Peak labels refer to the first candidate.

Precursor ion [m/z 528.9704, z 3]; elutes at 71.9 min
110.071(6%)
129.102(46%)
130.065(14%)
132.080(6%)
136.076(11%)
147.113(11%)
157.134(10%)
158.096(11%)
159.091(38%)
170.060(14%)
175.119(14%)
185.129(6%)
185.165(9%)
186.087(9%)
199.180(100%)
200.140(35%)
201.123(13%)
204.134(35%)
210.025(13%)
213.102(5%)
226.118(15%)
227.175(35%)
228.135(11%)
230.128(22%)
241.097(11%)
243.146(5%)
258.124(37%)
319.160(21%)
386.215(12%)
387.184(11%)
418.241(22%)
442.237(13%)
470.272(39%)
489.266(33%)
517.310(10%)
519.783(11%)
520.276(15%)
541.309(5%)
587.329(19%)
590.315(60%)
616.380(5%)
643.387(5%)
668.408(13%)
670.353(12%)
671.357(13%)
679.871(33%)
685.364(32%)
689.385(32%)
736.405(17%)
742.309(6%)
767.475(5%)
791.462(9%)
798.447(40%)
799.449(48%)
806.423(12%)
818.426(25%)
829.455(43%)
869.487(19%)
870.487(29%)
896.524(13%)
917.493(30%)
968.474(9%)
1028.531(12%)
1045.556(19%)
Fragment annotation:
| m/z | ion |
|---|---|
| 147.113 | y1+ |
| 204.134 | y2+ |
| 319.160 | y3+ |
| 489.266 | y5+ |
| 590.315 | y6+ |
| 689.385 | y7+ |
| 818.426 | y8+ |
| 917.493 | y9+ |
| 1045.556 | y10+ |
| 587.329 | y11++ |
| 679.871 | y13++ |
| 736.405 | y14++ |
| 227.175 | b2+ |
| 668.408 | b6+ |
| 767.475 | b7+ |
| 896.524 | b8+ |
| 129.102 | y1-H2O+ |
| 1028.531 | y10-NH3+ |
| 671.357 | y13-NH3++ |
| 199.180 | a2+ |
| 157.134 | int. LA-CO |
| 185.129 | int. LA |
| 186.087 | int. AN |
| 200.140 | int. QV-CO |
| 201.123 | int. VT |
| 228.135 | int. QV |
| 243.146 | int. NK |
| 387.184 | int. EVTG |
Proposed sequence: LLANKQVEVTGLDGK
Estimated confidence: almost certain, 99%
Modifications: none; Bonds covered: 12 of 14; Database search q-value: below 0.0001; Taxon: Pseudomonas aeruginosa; Residues whose order the peaks leave open: A3-N4, G11-L12
Likely co-fragmented peptide: WALSQPTPR [z=2] - y1+ 175.119, b2+ 258.124, y4+ 470.272, y6+ 685.364, y7+ 798.447, y8+ 869.487

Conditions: Sample from Pseudomonas aeruginosa PAO1. Sample conditions: strain: PAO1; material: cell lysate; medium: iron-starvation medium. Protease for the digest: trypsin. Instrument | Q Exactive.